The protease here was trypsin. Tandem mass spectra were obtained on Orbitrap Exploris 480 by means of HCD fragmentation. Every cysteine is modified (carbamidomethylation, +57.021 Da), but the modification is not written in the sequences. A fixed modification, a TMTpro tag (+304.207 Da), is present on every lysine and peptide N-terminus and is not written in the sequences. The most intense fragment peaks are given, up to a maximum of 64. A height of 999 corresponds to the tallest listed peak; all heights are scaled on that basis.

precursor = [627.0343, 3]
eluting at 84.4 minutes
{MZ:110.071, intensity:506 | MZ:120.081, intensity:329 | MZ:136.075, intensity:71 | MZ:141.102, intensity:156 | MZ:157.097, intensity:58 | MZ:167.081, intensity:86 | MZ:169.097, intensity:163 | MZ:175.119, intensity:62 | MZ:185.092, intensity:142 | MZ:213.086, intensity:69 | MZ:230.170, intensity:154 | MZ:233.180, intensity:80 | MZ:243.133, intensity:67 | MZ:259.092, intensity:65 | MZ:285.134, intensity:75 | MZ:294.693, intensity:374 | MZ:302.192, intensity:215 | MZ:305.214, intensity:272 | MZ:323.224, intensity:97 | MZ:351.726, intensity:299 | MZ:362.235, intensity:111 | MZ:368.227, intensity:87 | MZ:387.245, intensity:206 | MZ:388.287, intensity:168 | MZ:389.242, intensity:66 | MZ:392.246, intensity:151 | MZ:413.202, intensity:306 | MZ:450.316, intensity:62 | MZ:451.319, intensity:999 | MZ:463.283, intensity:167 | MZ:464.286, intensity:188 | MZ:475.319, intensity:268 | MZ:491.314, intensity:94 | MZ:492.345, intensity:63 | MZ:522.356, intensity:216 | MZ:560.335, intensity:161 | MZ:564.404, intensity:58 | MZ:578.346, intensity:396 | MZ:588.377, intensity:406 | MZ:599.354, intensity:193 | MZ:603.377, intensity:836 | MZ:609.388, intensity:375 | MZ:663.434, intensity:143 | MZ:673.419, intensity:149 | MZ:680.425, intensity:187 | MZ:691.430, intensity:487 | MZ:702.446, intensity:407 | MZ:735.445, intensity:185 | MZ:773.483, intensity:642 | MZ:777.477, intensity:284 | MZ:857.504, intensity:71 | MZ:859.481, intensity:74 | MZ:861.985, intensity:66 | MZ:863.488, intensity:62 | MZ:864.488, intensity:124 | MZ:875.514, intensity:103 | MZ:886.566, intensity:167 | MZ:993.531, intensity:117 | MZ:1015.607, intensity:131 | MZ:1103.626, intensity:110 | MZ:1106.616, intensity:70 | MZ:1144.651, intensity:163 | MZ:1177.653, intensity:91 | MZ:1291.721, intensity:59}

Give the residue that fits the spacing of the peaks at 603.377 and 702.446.
The two peaks differ by 99.069; this matches valine (V), residue mass 99.068.

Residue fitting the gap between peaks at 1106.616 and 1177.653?
gap=71.037; residue=alanine (A); residue mass=71.037

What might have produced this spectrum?
1. GLQVALEEFHK, 0.99

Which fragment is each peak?
451.319 is y1, 603.377 is b3, 773.483 is b5, 110.071 is Imm-H, 702.446 is b4, 588.377 is y2, 294.693 is y2 2+, 120.081 is Imm-F, 305.214 is whole tag, 475.319 is b2, 735.445 is y3, 886.566 is b6, 1144.651 is b8, 1015.607 is b7, 864.488 is y4, 993.531 is y5, 362.235 is b1, 1177.653 is y7, 368.227 is y3 2+, 285.134 is int(FH), 1106.616 is y6, 243.133 is int(LE), 259.092 is int(EE), 1291.721 is b9

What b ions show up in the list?
b1, b2, b3, b4, b5, b6, b7, b8 and b9.

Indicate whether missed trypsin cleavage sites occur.
No site was missed.